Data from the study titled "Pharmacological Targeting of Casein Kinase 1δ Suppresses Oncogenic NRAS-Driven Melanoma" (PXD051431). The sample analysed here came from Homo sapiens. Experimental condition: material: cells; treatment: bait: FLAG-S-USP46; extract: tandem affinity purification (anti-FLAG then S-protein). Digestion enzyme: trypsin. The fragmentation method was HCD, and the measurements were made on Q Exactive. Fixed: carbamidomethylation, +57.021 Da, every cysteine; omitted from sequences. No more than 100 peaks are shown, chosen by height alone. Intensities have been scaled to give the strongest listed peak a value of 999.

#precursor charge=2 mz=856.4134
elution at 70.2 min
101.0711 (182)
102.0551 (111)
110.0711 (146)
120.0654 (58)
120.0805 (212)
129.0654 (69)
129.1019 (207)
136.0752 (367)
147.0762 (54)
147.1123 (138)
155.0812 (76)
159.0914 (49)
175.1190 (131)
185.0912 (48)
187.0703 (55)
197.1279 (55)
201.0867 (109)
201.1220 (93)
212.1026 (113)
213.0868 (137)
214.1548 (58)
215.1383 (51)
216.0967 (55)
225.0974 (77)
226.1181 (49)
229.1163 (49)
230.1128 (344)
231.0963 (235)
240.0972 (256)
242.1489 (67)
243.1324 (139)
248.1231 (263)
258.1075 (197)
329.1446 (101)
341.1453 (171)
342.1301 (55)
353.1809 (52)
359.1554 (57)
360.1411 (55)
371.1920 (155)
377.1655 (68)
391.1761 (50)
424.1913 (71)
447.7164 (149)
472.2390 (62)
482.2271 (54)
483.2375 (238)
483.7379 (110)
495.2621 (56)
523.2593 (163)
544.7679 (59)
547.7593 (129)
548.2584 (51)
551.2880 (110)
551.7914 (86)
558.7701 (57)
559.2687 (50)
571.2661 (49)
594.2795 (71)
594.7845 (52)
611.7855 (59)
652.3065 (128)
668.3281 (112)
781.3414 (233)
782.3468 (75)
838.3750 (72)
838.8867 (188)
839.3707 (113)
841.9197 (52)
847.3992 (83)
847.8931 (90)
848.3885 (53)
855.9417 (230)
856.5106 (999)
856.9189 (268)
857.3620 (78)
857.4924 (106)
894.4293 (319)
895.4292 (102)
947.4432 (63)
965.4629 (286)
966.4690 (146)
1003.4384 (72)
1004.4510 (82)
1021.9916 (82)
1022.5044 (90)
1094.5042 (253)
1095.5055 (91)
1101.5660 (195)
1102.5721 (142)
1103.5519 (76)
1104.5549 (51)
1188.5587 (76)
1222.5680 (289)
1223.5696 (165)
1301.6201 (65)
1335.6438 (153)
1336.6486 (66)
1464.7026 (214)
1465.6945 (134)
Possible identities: {"HSQAVEELAEQLEQT": "99%"}
PTMs: none
Formula: C71H114N20O29
Precursor error: +3.6 ppm
Cleavages seen: 12 of 14
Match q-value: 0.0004
Residues the ladder does not order: H1-S2, Q3-A4
Assigned peaks: 101.0711 immonium Q, 102.0551 y1-H2O, 110.0711 immonium H, 120.0654 y1, 201.0867 internal-AE, 201.1220 internal-VE-CO, 214.1548 internal-QL-CO, 215.1383 internal-EL-CO, 216.0967 internal-SQ, 225.0974 b2, 229.1163 internal-VE, 230.1128 y2-H2O, 231.0963 y2-NH3, 240.0972 internal-EQ-H2O, 242.1489 internal-QL, 243.1324 internal-EL, 248.1231 y2, 258.1075 internal-EQ, 329.1446 internal-AEQ, 353.1809 internal-EQL-H2O, 359.1554 y3-H2O, 360.1411 y3-NH3, 371.1920 internal-EQL, 377.1655 y3, 391.1761 b7 2+, 424.1913 b4, 447.7164 b8 2+, 472.2390 y4-H2O, 483.2375 b9 2+, 483.7379 b9 2+ iso1, 495.2621 a5, 523.2593 b5, 547.7593 b10 2+, 548.2584 b10 2+ iso1, 611.7855 b11 2+, 652.3065 b6, 668.3281 b12 2+, 781.3414 b7, 782.3468 b7 iso1, 847.3992 precursor-H2O 2+, 894.4293 b8, 895.4292 b8 iso1, 947.4432 b9-H2O, 965.4629 b9, 966.4690 b9 iso1, 1094.5042 b10, 1095.5055 b10 iso1, 1222.5680 b11, 1223.5696 b11 iso1, 1335.6438 b12, 1336.6486 b12 iso1, 1464.7026 b13, 1465.6945 b13 iso1